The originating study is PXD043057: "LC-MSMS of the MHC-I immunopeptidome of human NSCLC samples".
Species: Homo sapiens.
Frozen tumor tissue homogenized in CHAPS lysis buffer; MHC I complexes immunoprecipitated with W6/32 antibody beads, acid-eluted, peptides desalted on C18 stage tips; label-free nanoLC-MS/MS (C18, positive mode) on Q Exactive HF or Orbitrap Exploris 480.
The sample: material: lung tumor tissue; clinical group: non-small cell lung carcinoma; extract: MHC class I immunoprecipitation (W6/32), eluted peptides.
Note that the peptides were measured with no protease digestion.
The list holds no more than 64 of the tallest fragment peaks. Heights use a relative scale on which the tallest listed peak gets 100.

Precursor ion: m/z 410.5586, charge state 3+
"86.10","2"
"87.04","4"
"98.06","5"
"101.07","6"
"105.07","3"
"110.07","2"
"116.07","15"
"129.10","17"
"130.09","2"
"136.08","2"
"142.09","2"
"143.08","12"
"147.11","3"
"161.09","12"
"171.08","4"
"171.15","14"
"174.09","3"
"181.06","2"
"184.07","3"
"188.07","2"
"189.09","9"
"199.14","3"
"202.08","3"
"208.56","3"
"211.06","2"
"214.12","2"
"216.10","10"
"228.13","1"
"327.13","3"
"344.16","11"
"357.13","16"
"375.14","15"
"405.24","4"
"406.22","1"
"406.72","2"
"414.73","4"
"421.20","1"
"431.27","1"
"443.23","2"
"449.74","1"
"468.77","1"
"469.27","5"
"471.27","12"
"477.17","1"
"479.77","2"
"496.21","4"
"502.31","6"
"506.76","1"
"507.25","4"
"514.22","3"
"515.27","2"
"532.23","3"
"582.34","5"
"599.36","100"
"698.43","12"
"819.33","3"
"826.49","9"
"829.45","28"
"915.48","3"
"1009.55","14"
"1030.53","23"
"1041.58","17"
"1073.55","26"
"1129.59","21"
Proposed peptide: STSQQVPAQRK, near certain
Mods: none | Molecular formula: C50H88N18O18 | Calculated monoisotopic mass: 1228.6524 Da | Precursor error: +1.3 ppm | Share of listed intensity explained: 45% | Cleavages seen: 7 of 10 | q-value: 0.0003 | Protein: Protein spire homolog 1 (SPIRE1, Q08AE8) | Protein positions: 441-451 | Organism: Homo sapiens | Precursor neutral mass: 1228.654 Da | Stretches of unproven order: S1-T2, S3-Q4, Q9-R10
What each peak is: {"y1 +K": 147.11, "y3 +QR": 431.27, "y4 +A": 502.31, "y5 +P": 599.36, "y6 +V": 698.43, "y7 +Q": 826.49, "y9 +SQ": 1041.58, "b2 +ST": 189.09, "b5 +SQQ": 532.23, "y1-18": 129.10, "y1-17": 130.09, "y5-17": 582.34, "y7-17^2": 405.24, "y8-17^2": 469.27, "b2-18": 171.08, "b5-18": 514.22, "a2": 161.09, "int. SQQ": 344.16, "int. SQQV": 443.23, "imm. Q": 101.07}